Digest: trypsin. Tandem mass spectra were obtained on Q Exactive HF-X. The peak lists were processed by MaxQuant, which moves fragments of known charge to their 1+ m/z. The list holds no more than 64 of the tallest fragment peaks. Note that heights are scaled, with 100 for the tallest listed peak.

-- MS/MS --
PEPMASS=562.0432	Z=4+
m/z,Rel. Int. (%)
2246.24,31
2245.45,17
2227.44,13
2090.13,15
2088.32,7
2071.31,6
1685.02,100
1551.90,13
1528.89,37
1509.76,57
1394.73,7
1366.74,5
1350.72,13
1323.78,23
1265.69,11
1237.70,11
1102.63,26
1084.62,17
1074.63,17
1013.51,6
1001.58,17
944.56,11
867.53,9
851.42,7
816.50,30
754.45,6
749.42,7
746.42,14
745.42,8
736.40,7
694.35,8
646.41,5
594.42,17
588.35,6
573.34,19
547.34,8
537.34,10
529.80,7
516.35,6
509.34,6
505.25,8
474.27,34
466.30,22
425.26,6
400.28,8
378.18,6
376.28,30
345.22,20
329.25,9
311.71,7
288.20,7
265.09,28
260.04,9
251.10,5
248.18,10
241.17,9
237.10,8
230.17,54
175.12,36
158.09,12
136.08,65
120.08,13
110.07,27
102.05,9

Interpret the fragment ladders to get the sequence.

The precursor is at m/z 562.0432, its charge is 4+, and its neutral mass is 2244.144 Da.

y series, reading in from the C-terminus, initial value water plus a proton (19.018):
y1 175.12: +156.10 = R
y2 288.20: +113.08 = L/I
y3 345.22: +57.02 = G
y4 474.27: +129.05 = E
y5 573.34: +99.07 = V
y6 736.40: +163.06 = Y
y7 851.42: +115.02 = D
Mass difference, last y ion to MH+: 1393.73 = a gap, left open

b ions read from the N-terminal end; the starting point is a proton (1.007):
b(n) 816.50: +815.49 = a gap, left open
b(n) 944.56: +128.06 = Q
b(n) 1001.58: +57.02 = G
b(n) 1102.63: +101.05 = T
b(n) 1265.69: +163.06 = Y
b(n) 1394.73: +129.04 = E
b(n) 1509.76: +115.03 = D

From these steps alone: (815.49 Da)QGTYEDYVEGLR. L stands for leucine or isoleucine, which have the same mass.

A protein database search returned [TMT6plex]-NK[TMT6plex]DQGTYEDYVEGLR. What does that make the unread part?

Gap 815.49 -> [TMT6plex]-NK[TMT6plex]D (815.491)
The whole peptide comes to 2244.143 Da, against 2244.144 measured.

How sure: 99%
Marked peaks:
- 136.08: immonium Y
- 1509.76: b9
- 230.17: tag ion
- 175.12: y1
- 474.27: y4
- 816.50: b3
- 1102.63: b6
- 345.22: y3
- 573.34: y5
- 1001.58: b5
- 1084.62: b6-H2O
- 1074.63: a6
- 158.09: y1-NH3
- 1237.70: a7
- 1265.69: b7
- 944.56: b4
- 102.05: immonium E
- 288.20: y2
- 851.42: y7
- 1394.73: b8
- 736.40: y6
- 1366.74: a8